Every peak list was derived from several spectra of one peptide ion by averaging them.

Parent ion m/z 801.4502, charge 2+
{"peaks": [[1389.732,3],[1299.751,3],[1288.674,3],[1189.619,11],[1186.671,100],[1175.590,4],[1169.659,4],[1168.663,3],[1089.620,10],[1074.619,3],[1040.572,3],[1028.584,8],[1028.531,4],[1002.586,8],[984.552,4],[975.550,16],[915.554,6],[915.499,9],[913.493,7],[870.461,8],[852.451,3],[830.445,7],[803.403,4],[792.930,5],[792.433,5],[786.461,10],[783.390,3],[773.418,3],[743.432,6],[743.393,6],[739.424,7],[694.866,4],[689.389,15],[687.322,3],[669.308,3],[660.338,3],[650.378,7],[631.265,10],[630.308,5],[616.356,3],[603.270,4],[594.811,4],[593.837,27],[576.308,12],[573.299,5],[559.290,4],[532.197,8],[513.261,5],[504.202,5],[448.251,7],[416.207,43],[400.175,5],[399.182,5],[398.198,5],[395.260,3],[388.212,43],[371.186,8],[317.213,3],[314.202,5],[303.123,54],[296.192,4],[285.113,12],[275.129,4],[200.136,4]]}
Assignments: 275.129 a3, 285.113 b3-H2O, 296.192 int. SIL-H2O, 303.123 b3, 314.202 int. SIL, 317.213 y3, 388.212 a4, 398.198 b4-H2O, 399.182 b4-NH3, 416.207 b4, 448.251 y4, 513.261 b5, 576.308 y5, 593.837 y11²⁺, 650.378 y12²⁺, 669.308 b7-H2O, 687.322 b7, 689.389 y6, 792.433 p-H2O²⁺, 792.930 p-NH3²⁺, 913.493 b9, 915.554 y8, 1002.586 y9, 1089.620 y10, 1168.663 y11-H2O, 1169.659 y11-H2O+i, 1186.671 y11, 1299.751 y12
First choice: TSNIPSSILLQMLGK, 99%
Calculated mass: 1600.8858 Da
Intensity explained: 67%
Stretches of unproven order: T1-N3, L13-K15

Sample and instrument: Source species: Zea mays. Dissociation method: CID.